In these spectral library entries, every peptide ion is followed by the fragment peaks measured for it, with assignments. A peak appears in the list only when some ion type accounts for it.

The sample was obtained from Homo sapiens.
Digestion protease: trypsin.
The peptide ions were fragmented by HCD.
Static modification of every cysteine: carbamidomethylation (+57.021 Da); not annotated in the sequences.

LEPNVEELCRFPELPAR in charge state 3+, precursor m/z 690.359
102.056 9 imm E; 120.082 49 imm F;
175.120 28 y1; 215.140 49 a2;
243.135 21 b2; 311.172 11 int. PNV;
326.184 7 y3-NH3; 456.295 17 y4;
573.301 7 y9++; 609.648 35 y15+++;
609.982 54 y15+++ isotope; 629.843 15 y10++;
694.367 28 y11++; 758.886 41 y12++;
808.422 36 y13++; 865.444 37 y14++;
913.969 76 y15++; 914.470 100 y15++ isotope
Est. probability: 99%

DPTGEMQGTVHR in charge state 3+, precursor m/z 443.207
110.072 15 imm H; 131.082 8 int. TG-CO;
141.066 11 int. TG-H2O; 158.093 6 y1-NH3;
159.077 25 int. TG; 171.113 7 int. PT-CO;
175.119 70 y1; 181.098 5 int. PT-H2O;
185.092 50 a2; 187.071 18 int. GE;
195.077 18 b2-H2O; 199.108 6 int. PT;
213.087 23 b2; 243.080 7 int. EM-H2O;
260.105 10 int. MQ; 261.090 4 int. EM;
270.109 16 int. TGE-H2O; 276.156 4 y5-H2O++;
285.161 5 y5++; 288.120 19 int. TGE;
294.167 6 y2-H2O; 296.125 6 b3-H2O;
312.178 50 y2; 314.134 10 b3;
318.112 5 int. GEM; 340.678 10 y6-NH3++;
385.172 9 int. PTGE; 411.247 39 y3;
414.712 5 y7++; 482.189 5 b5-H2O;
500.201 13 b5; 512.294 20 y4;
551.305 22 y5-H2O; 569.316 100 y5;
631.241 6 b6; 679.360 9 y6-H2O;
680.351 21 y6-NH3; 697.375 34 y6;
811.390 4 y7-NH3; 828.419 11 y7
Est. probability: 99%

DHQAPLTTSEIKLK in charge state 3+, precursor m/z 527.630
110.072 5 imm H; 129.103 62 y1-H2O;
130.087 21 y1-NH3; 147.114 18 y1;
161.093 4 int. TS-CO; 171.077 4 int. TS-H2O;
185.093 8 int. TT-H2O; 189.088 5 int. TS;
200.104 4 int. QA; 203.103 4 int. TT;
215.141 6 int. LT; 217.085 6 int. SE;
235.083 7 b2-H2O; 242.188 24 y2-H2O;
253.095 86 b2; 260.199 10 y2;
330.167 5 int. SEI; 363.143 23 b3-H2O;
364.128 6 b3-NH3; 370.283 8 y3-H2O;
381.153 35 b3; 388.297 11 y3;
434.181 20 b4-H2O; 452.192 100 b4;
501.383 28 y4; 531.240 5 b5-H2O;
549.246 22 b5; 630.420 19 y5;
645.314 6 b6-NH3; 662.332 43 b6;
717.458 58 y6; 818.502 37 y7;
919.550 23 y8
Est. probability: 99%

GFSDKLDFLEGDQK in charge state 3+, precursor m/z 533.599
101.072 5 imm Q; 102.056 6 imm E;
120.081 100 imm F; 129.103 46 y1-H2O;
130.087 10 y1-NH3; 147.114 17 y1;
177.103 56 a2; 201.125 4 int. LD-CO;
205.098 9 b2; 229.119 3 int. LD;
244.131 4 int. DK; 257.162 10 y2-H2O;
258.145 20 y2-NH3; 275.173 16 y2;
301.115 3 int. GDQ; 444.248 7 int. SDKL;
447.221 17 y4; 558.251 8 y5-H2O;
576.264 30 y5; 596.816 4 y10++;
689.345 13 y6; 697.848 7 y12++;
745.356 3 b7-H2O; 763.360 12 b7;
836.418 8 y7; 910.434 12 b8;
951.447 10 y8; 1064.529 6 y9
Est. probability: 99%

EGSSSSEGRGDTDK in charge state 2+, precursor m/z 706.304
102.055 4 a1; 112.087 2 imm R-NH3;
129.103 14 y1-H2O; 130.087 9 y1-NH3;
147.113 19 y1; 157.061 2 int. SS-H2O;
169.061 5 b2-H2O; 175.072 2 int. SS;
187.071 5 b2; 256.094 8 b3-H2O;
262.141 8 y2; 274.103 4 b3;
343.126 4 b4-H2O; 363.189 18 y3;
482.720 4 y9++; 526.233 4 y10++;
569.753 12 y11++; 613.270 14 y12++;
632.776 2 y13-H2O++; 641.778 11 y13++;
664.234 2 b7; 697.297 100 p-H2O++;
730.339 2 y7-H2O; 748.357 9 y7;
877.385 7 y8; 964.433 9 y9;
1031.395 5 b11-H2O; 1049.416 14 b11;
1051.463 10 y10; 1138.482 10 y11;
1150.450 2 b12; 1247.459 5 b13-H2O;
1265.486 12 b13
Est. probability: 99%